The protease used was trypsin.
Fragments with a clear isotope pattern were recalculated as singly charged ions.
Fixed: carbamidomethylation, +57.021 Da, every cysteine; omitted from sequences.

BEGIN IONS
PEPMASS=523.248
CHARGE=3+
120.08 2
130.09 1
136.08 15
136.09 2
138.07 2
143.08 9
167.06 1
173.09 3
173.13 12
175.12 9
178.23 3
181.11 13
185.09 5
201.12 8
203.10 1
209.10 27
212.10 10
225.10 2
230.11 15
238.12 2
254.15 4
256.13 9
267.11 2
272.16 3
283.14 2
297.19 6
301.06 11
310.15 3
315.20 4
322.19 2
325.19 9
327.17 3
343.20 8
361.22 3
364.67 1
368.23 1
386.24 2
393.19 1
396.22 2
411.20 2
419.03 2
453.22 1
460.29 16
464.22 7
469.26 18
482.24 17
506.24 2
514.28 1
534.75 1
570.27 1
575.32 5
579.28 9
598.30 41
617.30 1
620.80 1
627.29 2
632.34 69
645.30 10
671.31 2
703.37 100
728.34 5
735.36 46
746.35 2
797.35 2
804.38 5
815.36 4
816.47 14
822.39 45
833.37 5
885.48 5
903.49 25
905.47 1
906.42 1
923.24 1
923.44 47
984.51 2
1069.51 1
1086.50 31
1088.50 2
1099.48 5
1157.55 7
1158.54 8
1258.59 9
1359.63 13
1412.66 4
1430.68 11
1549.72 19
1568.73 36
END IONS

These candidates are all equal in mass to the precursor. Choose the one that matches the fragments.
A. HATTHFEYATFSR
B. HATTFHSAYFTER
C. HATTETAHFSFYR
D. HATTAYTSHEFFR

D, HATTAYTSHEFFR.

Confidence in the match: 0.99
Fragment matches: 175.12 = y1, 322.19 = y2, 469.26 = y3, 598.30 = y4, 735.36 = y5, 822.39 = y6, 923.44 = y7, 1086.50 = y8, 1157.55 = y9, 579.28 = y9(2+), 1258.59 = y10, 1359.63 = y11, 1430.68 = y12, 209.10 = b2, 310.15 = b3, 411.20 = b4, 482.24 = b5, 645.30 = b6, 746.35 = b7, 833.37 = b8, 1099.48 = b10, 804.38 = y6-H2O, 906.42 = y7-NH3, 453.22 = y7-H2O(2+), 534.75 = y8-H2O(2+), 570.27 = y9-H2O(2+), 620.80 = y10-H2O(2+), 671.31 = y11-H2O(2+), 1412.66 = y12-H2O, 393.19 = b4-H2O, 464.22 = b5-H2O, 627.29 = b6-H2O, 728.34 = b7-H2O, 364.67 = b7-H2O(2+), 815.36 = b8-H2O, 181.11 = a2, 617.30 = a6, 173.09 = int(AT), 185.09 = int(TT-H2O), 203.10 = int(TT), 225.10 = int(SH), 267.11 = int(HE), 120.08 = F immonium, 136.08 = Y immonium